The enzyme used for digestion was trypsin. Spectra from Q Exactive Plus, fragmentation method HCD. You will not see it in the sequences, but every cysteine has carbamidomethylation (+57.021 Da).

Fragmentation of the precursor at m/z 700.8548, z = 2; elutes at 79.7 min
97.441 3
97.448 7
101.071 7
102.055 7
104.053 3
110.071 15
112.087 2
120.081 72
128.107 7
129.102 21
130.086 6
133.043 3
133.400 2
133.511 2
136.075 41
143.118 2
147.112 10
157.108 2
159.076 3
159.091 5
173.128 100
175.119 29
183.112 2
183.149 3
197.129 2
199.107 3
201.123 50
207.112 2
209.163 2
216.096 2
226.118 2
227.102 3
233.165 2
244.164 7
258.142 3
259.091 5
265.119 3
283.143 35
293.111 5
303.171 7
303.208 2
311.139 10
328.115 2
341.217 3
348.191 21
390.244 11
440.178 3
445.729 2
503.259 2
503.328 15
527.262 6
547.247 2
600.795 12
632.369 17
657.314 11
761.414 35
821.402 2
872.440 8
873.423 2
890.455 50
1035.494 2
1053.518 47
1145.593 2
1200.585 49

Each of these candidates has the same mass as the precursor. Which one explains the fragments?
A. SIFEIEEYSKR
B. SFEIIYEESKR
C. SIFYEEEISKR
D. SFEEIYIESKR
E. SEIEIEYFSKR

C. Matched b and y ion counts: 9 for A, 3 for B, 13 for C, 4 for D and 3 for E.

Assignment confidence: confident
Fragment annotation: 102.055 (immonium E), 112.087 (immonium R-NH3), 120.081 (immonium F), 136.075 (immonium Y), 157.108 (y1-H2O), 173.128 (a2), 175.119 (y1), 183.112 (b2-H2O), 201.123 (b2), 259.091 (internal-EE), 265.119 (internal-YE-CO), 283.143 (internal-FY-CO), 293.111 (internal-YE), 311.139 (internal-FY), 348.191 (b3), 390.244 (y3), 440.178 (internal-FYE), 445.729 (y7 2+), 503.328 (y4), 527.262 (y8 2+), 600.795 (y9 2+), 632.369 (y5), 761.414 (y6), 872.440 (y7-H2O), 873.423 (y7-NH3), 890.455 (y7), 1053.518 (y8), 1200.585 (y9)